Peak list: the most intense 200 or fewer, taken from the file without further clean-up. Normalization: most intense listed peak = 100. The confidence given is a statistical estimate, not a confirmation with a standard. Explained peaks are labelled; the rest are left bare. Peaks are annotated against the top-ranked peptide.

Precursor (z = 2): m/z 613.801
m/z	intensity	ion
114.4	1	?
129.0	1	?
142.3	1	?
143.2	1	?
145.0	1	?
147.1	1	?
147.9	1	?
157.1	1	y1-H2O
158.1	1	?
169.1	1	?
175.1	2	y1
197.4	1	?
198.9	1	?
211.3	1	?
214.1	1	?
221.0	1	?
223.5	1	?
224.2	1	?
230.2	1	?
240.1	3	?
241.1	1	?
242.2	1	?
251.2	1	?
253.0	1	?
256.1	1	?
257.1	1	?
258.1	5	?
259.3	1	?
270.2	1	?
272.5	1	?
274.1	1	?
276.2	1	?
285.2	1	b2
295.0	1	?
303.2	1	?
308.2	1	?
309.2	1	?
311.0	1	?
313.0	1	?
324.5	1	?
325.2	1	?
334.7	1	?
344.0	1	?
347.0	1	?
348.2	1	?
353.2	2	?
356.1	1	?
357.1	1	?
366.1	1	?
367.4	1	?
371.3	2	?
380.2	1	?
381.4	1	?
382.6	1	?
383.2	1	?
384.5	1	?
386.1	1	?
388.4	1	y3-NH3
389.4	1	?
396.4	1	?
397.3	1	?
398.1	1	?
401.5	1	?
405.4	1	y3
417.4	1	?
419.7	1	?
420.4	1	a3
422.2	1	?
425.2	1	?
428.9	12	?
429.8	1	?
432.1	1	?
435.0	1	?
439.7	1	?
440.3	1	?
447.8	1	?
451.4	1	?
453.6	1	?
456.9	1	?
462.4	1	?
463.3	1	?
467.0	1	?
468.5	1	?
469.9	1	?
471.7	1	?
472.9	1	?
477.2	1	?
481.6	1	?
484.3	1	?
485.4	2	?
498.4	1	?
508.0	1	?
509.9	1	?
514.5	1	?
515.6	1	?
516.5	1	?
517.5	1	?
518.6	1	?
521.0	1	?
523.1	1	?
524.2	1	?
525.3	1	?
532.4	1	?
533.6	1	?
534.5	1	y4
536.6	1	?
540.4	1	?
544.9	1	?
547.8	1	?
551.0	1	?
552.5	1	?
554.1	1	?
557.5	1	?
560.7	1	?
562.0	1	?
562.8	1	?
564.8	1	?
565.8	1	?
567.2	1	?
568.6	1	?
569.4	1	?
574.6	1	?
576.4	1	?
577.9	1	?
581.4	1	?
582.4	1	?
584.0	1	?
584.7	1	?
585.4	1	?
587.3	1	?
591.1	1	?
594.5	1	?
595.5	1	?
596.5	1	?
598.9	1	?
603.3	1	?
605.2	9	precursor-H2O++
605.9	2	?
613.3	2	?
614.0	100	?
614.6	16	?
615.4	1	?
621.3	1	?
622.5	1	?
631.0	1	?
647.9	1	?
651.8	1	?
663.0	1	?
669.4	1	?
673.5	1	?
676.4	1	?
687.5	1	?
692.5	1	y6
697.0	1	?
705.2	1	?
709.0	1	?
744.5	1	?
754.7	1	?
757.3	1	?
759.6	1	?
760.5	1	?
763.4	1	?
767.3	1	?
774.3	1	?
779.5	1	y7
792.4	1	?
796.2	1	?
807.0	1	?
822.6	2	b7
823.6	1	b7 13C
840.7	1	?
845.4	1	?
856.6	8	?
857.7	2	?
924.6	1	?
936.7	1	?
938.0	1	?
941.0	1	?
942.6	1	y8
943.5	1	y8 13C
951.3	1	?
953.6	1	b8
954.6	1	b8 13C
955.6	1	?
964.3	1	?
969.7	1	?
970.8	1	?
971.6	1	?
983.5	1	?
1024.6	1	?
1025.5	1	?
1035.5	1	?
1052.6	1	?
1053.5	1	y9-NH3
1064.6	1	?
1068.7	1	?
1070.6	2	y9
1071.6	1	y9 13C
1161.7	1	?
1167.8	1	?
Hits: {"RQYSSAEMVR": 0.99}
Modified residues: none
Formula: C50H83N17O17S
Monoisotopic mass: 1225.5874 Da
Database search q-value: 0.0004

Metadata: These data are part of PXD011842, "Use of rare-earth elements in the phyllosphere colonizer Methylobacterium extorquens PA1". The sample was sourced from Methylorubrum extorquens PA1. For digestion, trypsin was used. The fragmentation method was HCD, and the measurements were made on Orbitrap Fusion. Expect fragment mass errors of up to 0.5 m/z.